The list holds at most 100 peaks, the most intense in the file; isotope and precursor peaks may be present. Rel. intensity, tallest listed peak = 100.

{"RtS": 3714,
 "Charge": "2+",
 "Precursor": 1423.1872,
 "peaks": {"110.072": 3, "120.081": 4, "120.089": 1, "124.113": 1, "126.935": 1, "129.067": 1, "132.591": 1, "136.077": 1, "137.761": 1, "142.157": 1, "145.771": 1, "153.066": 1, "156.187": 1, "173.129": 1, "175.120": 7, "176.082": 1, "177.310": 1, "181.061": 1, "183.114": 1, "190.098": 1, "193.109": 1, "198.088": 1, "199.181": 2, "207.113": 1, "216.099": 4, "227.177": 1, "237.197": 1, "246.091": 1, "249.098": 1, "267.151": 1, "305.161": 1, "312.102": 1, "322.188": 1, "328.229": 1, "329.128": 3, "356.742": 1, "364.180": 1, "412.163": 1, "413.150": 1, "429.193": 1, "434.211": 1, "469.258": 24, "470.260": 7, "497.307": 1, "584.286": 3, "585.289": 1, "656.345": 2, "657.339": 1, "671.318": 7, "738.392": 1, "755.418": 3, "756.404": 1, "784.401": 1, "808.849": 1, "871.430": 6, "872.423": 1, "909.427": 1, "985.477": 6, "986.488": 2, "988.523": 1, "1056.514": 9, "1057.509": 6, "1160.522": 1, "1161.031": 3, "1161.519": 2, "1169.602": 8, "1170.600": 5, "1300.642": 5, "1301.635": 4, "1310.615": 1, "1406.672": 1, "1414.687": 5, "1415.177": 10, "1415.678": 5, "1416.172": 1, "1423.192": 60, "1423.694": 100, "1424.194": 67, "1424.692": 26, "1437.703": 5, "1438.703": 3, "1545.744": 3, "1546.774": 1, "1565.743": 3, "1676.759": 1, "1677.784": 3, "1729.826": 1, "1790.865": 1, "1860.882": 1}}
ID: LLTNMTVTNEYQHMLANSISDFFR (prob. 99%)
PTMs: none
Molecular formula: C125H193N33O39S2
Mass error: +0.8 ppm
Share of listed intensity explained: 90%
Backbone bonds with an ion: 15 of 23
Protein match: Armadillo repeat-containing X-linked protein 3 (ARMCX3, Q9UH62)
Position in protein: 227-250
Taxon: Homo sapiens
Precursor neutral mass: 2844.360 Da
What each peak is: 110.072 imm. H; 120.081 imm. F; 136.077 imm. Y; 175.120 y1; 198.088 int. TN-H2O; 199.181 a2; 216.099 int. TN; 227.177 b2; 246.091 int. NM; 305.161 y2-NH3; 322.188 y2; 328.229 b3; 429.193 int. YQH; 469.258 y3; 470.260 y3+i; 584.286 y4; 585.289 y4+i; 656.345 b6-H2O; 671.318 y5; 755.418 b7-H2O; 756.404 b7-NH3; 784.401 y6; 871.430 y7; 985.477 y8; 986.488 y8+i; 988.523 b9; 1056.514 y9; 1057.509 y9+i; 1169.602 y10; 1170.600 y10+i; 1300.642 y11; 1301.635 y11+i; 1414.687 prec-NH3^2; 1415.177 prec-NH3^2+i; 1415.678 prec-NH3^2+2i; 1416.172 prec-NH3^2+3i; 1423.192 prec^2; 1423.694 prec^2+i; 1424.194 prec^2+2i; 1424.692 prec^2+3i; 1437.703 y12; 1438.703 y12+i; 1545.744 b13

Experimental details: Origin (species): Homo sapiens. Protein digestion was performed with trypsin. Fragment ions were generated by HCD.